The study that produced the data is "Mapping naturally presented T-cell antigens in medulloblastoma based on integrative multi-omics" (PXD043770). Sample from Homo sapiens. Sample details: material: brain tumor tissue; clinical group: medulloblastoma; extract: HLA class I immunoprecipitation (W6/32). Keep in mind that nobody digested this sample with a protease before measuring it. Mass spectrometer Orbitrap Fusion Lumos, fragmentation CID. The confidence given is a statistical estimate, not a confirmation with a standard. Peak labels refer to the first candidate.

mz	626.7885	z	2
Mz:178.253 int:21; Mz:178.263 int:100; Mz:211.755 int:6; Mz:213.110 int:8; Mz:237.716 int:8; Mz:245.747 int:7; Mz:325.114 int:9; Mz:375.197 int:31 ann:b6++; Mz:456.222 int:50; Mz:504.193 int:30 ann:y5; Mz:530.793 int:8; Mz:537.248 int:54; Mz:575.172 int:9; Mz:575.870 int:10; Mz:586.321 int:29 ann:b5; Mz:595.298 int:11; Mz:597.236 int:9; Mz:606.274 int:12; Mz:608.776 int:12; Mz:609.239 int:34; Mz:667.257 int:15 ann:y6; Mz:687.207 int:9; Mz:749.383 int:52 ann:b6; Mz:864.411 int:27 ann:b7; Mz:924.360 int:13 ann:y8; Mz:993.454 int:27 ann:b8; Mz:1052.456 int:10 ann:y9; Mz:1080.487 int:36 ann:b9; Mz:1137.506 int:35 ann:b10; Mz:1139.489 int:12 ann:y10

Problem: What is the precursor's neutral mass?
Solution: 1251.562 Da, i.e. (m/z − 1.00728) × 2.

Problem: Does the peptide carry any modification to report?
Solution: The answer is no.

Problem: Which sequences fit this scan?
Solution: ISKQEYDESGP
Confidence: 99%

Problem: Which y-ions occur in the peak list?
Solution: y5, y6, y8, y9 and y10.